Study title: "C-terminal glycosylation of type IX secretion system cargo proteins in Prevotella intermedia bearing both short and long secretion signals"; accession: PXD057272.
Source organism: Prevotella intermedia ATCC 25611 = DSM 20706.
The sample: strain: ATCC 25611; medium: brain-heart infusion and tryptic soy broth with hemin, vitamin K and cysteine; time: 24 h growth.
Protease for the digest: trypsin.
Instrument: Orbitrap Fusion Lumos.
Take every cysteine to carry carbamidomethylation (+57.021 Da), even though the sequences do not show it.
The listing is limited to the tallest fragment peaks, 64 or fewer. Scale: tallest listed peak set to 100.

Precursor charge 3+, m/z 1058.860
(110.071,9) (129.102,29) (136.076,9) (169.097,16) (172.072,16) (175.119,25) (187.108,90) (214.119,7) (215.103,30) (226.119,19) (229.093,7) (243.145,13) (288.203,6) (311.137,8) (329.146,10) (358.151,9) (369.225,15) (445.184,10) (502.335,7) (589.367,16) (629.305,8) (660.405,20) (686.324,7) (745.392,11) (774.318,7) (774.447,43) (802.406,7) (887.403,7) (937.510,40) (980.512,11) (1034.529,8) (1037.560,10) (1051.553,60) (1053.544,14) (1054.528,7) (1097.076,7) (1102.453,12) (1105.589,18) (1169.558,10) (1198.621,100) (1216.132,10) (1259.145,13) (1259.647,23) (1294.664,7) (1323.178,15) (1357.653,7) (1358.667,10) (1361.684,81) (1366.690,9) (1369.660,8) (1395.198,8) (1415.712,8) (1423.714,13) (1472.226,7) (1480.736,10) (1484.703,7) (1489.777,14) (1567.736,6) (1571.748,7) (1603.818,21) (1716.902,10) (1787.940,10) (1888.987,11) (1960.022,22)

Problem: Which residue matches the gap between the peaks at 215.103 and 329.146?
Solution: Gap of 114.043 observed, consistent with residue mass 114.043 for asparagine (N).

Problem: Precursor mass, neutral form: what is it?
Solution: The value is 3173.558 Da, the product of (m/z − 1.00728) and 3.

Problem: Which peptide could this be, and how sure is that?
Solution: DVNGGSGASGYHIATALNKYFNYNASTILR
Reliability: near certain

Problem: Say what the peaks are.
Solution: y(10) at 1198.621, a(2) at 187.108, y(11) at 1361.684, y(9) at 1051.553, y(7) at 774.447, y(8) at 937.510, b(2) at 215.103, y(1) at 175.119, y(22)^2 isotope at 1259.647, y(17) at 1960.022, y(13) at 1603.818, y(6) at 660.405, y(19)^2 at 1105.589, y(5) at 589.367, internal-NG at 172.072, y(24)^2 at 1323.178, y(12) at 1489.777, y(27)^2 at 1423.714, internal-NK at 243.145, y(22)^2 at 1259.145, b(12) at 1102.453, y(16) at 1888.987, y(12)^2 at 745.392, y(17)^2 at 980.512, y(28)^2 at 1480.736, b(3) at 329.146, internal-SGYH at 445.184, y(14) at 1716.902, y(15) at 1787.940, imm(H) at 110.071, internal-GYH at 358.151, y(25)^2 at 1366.690, imm(Y) at 136.076, y(9)-NH3 at 1034.529, y(26)^2 at 1395.198, b(3)-H2O at 311.137, y(23)^2 at 1294.664, internal-VN at 214.119, internal-NGG at 229.093, b(17) at 1571.748, y(28)-NH3^2 at 1472.226, y(4) at 502.335, y(19)-NH3^2 at 1097.076, y(2) at 288.203

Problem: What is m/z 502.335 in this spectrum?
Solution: At m/z 502.335 the ion is y(4), which denotes the last 4 residues (TILR), charge 1+.

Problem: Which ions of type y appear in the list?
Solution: y1, y2, y4, y5, y6, y7, y8, y9, y10, y11, y12, y13, y14, y15, y16, y17, y19, y22, y23, y24, y25, y26, y27 and y28.